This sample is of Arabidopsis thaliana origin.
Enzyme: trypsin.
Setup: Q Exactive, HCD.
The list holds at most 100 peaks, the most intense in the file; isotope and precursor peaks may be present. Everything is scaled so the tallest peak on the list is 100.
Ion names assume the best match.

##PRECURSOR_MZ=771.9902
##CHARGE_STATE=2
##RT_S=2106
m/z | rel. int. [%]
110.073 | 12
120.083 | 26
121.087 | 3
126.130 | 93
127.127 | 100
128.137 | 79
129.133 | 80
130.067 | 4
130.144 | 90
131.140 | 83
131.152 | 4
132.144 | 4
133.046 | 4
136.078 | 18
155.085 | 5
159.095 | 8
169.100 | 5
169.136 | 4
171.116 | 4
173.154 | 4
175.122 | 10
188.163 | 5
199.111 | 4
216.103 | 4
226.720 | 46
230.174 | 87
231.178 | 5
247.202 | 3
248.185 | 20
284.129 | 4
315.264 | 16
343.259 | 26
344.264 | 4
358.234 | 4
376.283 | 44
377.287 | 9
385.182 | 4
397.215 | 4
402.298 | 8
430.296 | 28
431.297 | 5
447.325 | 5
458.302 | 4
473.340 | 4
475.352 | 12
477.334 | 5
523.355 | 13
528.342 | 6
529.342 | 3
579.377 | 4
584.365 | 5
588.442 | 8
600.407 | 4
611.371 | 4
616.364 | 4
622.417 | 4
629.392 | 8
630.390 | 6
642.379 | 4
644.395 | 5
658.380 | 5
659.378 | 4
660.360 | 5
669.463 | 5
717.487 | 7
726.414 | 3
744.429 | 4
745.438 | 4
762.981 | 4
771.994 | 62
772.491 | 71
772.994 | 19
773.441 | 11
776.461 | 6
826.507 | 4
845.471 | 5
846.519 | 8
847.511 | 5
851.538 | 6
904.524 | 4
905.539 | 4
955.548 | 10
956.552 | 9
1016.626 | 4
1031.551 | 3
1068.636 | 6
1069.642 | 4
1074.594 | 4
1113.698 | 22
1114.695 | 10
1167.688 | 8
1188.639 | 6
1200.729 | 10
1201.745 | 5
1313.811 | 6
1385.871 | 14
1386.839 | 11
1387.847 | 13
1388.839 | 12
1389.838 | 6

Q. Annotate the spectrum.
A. tag reporter 126.13, tag reporter 127.13, tag reporter 128.14, tag reporter 129.13, tag reporter 130.14, tag reporter 131.14, tag reporter 131.15, tag reporter iso1 132.14, whole tag 230.17, whole tag iso1 231.18, a1 315.26, b1 343.26, b1 iso1 344.26, y1 376.28, y1 iso1 377.29, PGIE internal 397.22, a2 402.30, b2 430.30, b2 iso1 431.30, y2 475.35, b4 584.37, y3 588.44, y4 717.49, prec-H2O²⁺ 762.98, prec²⁺ 771.99, prec²⁺ iso1 772.49, prec²⁺ iso2 772.99, b6 826.51, y5 846.52, y5 iso1 847.51, b7 955.55, b7 iso1 956.55, y7 1016.63, b8 1068.64, b8 iso1 1069.64, y8 1113.70, y8 iso1 1114.70, b9 1167.69, y9 1200.73, y9 iso1 1201.75

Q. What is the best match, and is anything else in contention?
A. [TMT6plex]-LSPGIEELVK[TMT6plex] [99%]

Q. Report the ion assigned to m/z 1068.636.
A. Identity of m/z 1068.636: b8 - the first 8 residues (LSPGIEEL), charge 1+.

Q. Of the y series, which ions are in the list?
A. y1, y2, y3, y4, y5, y7, y8 and y9.

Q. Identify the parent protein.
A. Phosphoserine phosphatase, chloroplastic (PSP, O82796), residues 156 to 165 (shared; other genes: 1).